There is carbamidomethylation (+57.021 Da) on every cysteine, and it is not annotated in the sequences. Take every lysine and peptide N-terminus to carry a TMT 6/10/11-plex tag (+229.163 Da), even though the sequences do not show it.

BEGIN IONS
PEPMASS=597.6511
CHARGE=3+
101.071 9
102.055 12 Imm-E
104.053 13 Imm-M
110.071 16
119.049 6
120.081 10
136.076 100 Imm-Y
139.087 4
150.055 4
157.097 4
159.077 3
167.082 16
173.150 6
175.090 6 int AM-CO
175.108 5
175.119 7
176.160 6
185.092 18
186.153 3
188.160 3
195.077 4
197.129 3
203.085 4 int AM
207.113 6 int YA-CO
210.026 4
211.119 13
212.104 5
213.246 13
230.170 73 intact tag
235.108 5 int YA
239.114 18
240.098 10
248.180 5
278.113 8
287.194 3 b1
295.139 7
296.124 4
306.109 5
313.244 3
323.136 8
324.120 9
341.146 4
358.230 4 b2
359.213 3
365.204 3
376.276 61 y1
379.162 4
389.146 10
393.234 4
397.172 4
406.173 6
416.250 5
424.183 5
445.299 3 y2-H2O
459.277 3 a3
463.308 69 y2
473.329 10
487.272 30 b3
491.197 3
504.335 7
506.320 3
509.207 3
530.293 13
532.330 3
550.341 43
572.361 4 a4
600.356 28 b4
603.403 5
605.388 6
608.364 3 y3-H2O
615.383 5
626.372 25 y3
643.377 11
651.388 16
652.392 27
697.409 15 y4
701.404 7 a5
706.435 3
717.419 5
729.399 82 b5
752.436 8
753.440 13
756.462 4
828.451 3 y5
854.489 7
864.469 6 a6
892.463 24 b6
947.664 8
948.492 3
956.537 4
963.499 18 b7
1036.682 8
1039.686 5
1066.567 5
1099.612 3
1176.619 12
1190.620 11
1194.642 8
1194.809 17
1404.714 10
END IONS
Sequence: GAEIEYAMAYSK [secure, 99%]
Modifications: only the fixed ones; Chemical formula: C75[13C]8H129N15[15N]2O24S; Monoisotopic mass: 1789.9326 Da; Intensity explained: 51%; Observed mass: 1789.931 Da; Residues the ladder does not order: none

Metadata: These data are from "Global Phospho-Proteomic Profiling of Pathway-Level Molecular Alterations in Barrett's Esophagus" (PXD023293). Organism of origin: Homo sapiens. The protease here was trypsin. For these measurements the instrument was Q Exactive HF-X. Fragment m/z values are singly charged equivalents where a charge could be assigned, and as recorded otherwise.